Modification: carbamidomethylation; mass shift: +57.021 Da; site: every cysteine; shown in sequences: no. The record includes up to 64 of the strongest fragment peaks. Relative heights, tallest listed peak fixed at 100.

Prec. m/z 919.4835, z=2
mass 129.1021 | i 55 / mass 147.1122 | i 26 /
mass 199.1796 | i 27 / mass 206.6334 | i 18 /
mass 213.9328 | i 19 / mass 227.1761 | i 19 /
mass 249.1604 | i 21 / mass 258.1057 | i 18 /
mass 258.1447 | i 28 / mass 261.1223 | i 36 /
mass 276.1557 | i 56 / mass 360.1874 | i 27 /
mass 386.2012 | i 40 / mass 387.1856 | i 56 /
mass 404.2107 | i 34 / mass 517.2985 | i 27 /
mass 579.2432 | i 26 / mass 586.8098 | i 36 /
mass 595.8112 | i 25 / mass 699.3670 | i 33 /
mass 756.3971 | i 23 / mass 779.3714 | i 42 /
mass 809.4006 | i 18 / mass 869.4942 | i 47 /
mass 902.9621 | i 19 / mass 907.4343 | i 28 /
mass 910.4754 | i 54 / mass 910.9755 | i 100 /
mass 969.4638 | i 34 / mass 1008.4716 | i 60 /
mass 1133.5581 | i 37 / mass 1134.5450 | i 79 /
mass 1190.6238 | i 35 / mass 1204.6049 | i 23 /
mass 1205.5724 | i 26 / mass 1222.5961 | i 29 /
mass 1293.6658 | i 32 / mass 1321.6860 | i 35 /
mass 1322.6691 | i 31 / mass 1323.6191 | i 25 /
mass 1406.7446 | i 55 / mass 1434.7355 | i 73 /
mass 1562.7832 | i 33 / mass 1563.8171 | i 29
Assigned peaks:
m/z 147.1122: y1 +K
m/z 276.1557: y2 +E
m/z 404.2107: y3 +Q
m/z 517.2985: y4 +I
m/z 969.4638: y8
m/z 756.3971: b6
m/z 869.4942: b7 +I
m/z 1190.6238: b10 +SFS
m/z 595.8112: b10 2+
m/z 1321.6860: b11 +M
m/z 1434.7355: b12 +I
m/z 1562.7832: b13 +Q
m/z 129.1021: y1-H2O
m/z 258.1447: y2-H2O
m/z 386.2012: y3-H2O
m/z 387.1856: y3-NH3
m/z 586.8098: b10-H2O 2+
m/z 1293.6658: a11
m/z 1406.7446: a12
m/z 910.4754: precursor-H2O 2+
m/z 910.9755: precursor-NH3 2+
m/z 199.1796: int(II-CO)
m/z 227.1761: int(II)
m/z 258.1057: int(QE)
Interpretation: QFNRPIISFSMIQEK, probability 0.90
Modifications: none
Chemical formula: C83H132N22O23S
Calculated mass: 1836.9556 Da
Matched intensity: 61%
Backbone bonds with an ion: 7 of 14
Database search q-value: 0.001
Species: Bacillus atrophaeus
Observed mass: 1836.952 Da
Order not shown by the fragments: Q1-I6, S8-S10

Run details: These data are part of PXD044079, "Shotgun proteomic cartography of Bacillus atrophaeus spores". Sample organism: Bacillus atrophaeus ATCC 9372. Sample conditions: strain: ATCC 9372; material: spores; extract: SDS-PAGE single band, trypsin digest. Peptides were produced with trypsin as the protease. Acquisition was done on Q Exactive HF.